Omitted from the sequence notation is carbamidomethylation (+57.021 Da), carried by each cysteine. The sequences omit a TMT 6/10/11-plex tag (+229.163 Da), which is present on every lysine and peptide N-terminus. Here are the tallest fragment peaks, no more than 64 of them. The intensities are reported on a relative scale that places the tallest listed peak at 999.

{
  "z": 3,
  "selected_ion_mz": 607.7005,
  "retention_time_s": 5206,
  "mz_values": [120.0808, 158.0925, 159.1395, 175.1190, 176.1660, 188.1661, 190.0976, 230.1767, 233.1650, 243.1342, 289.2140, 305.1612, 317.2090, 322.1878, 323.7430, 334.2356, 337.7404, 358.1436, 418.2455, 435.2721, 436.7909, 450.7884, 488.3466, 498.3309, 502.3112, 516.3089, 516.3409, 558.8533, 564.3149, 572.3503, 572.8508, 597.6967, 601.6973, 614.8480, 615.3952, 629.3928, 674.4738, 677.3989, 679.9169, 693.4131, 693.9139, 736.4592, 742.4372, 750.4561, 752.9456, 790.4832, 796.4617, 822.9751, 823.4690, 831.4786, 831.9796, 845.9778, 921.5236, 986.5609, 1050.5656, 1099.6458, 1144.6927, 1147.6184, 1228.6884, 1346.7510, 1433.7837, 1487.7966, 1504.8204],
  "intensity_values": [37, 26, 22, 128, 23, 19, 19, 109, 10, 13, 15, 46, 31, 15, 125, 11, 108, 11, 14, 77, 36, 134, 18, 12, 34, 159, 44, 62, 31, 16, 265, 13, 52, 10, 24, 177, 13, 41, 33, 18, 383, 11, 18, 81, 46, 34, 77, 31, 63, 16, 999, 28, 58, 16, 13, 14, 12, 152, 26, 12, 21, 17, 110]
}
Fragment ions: 175.1190 = y1; 322.1878 = y2; 435.2721 = y3; 564.3149 = y4; 677.3989 = y5; 790.4832 = y6; 921.5236 = y7; 1050.5656 = y8; 1147.6184 = y9; 752.9456 = y10(2+); 337.7404 = b2(2+); 450.7884 = b4(2+); 516.3089 = b5(2+); 1144.6927 = b6; 572.8508 = b6(2+); 629.3928 = b7(2+); 693.9139 = b8(2+); 750.4561 = b9(2+); 158.0925 = y1-17; 305.1612 = y2-17; 418.2455 = y3-17; 601.6973 = precursor-18(3+); 243.1342 = internal IE; 358.1436 = internal PEM; 120.0808 = F immonium
ID: SKPEMLIELFR
Confidence: almost certain, 99%
Other contenders: none in contention
Precursor error: +8.8 ppm
Bond coverage: 10 of 10
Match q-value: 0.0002
Protein: Transcription termination/antitermination protein NusA (nusA, P0AFF8)
Protein positions: 200-210
Protein's organism: Escherichia coli
Observed mass: 1820.080 Da

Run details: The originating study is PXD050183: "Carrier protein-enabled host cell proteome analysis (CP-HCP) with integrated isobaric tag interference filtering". The sample was obtained from Escherichia coli. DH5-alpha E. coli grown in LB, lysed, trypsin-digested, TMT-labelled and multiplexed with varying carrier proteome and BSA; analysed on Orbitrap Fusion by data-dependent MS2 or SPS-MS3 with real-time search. Sample conditions: strain: DH5-alpha; material: cell lysate digest; medium: LB broth. Enzyme: trypsin. Spectra were acquired by HCD fragmentation; the instrument was Orbitrap Fusion.